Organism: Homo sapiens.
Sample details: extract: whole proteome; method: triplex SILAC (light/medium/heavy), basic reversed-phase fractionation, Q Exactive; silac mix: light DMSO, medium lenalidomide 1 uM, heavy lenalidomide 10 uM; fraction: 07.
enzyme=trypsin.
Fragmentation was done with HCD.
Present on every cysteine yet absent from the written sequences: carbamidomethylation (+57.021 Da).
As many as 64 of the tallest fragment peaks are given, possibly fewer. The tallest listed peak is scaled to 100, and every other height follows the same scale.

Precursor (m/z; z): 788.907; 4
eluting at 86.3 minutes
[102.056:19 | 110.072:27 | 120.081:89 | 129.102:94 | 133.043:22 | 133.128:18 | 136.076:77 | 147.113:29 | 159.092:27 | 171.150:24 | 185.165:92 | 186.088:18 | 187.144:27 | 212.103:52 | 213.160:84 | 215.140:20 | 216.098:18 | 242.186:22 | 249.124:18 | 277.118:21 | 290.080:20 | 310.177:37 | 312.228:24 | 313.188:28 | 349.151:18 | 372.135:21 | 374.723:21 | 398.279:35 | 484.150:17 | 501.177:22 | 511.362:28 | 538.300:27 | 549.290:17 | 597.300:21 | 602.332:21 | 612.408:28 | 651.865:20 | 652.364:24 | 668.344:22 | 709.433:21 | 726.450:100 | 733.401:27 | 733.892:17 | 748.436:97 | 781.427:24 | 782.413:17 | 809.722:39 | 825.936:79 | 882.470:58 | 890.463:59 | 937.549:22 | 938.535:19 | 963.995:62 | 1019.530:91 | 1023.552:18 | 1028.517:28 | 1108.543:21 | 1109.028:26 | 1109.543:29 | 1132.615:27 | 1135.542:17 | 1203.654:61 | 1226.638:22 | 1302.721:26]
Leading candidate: LKGVLTNPNCEFEANYVAIHTLATWYK
Conf.: 0.99
Runners-up: none
Molecular formula: C145H218N36O41S | Calculated mass: 3151.5801 Da | Share of listed intensity explained: 82% | Protein match: Protein O-GlcNAcase (OGA, O60502) | Position in protein: 307-333 | Taxon: Homo sapiens | Residues the ladder does not order: L1-K2, G3-V4, P8-N9, A14-N15, T24-W25
Ion assignments:
147.113 → y1
310.177 → y2
597.300 → y4
668.344 → y5
781.427 → y6
882.470 → y7
1019.530 → y8
1132.615 → y9
1203.654 → y10
602.332 → y10^2
1302.721 → y11
651.865 → y11^2
733.401 → y12^2
825.936 → y14^2
890.463 → y15^2
963.995 → y16^2
1028.517 → y17^2
1108.543 → y18^2
809.722 → y20^3
242.186 → b2
398.279 → b4
511.362 → b5
612.408 → b6
726.450 → b7
937.549 → b9
549.290 → b10^2
1226.638 → b11
129.102 → y1-H2O
709.433 → b7-NH3
185.165 → int VL-CO
186.088 → int AN
187.144 → int LT-CO
212.103 → int NP
213.160 → int VL
215.140 → int LT
216.098 → int TN
249.124 → int EF-CO
277.118 → int EF
290.080 → int CE
349.151 → int ANY
372.135 → int PNC
501.177 → int PNCE
102.056 → imm E
110.072 → imm H
120.081 → imm F
133.043 → imm C(cam)
136.076 → imm Y
159.092 → imm W
652.364 → y11^2 13C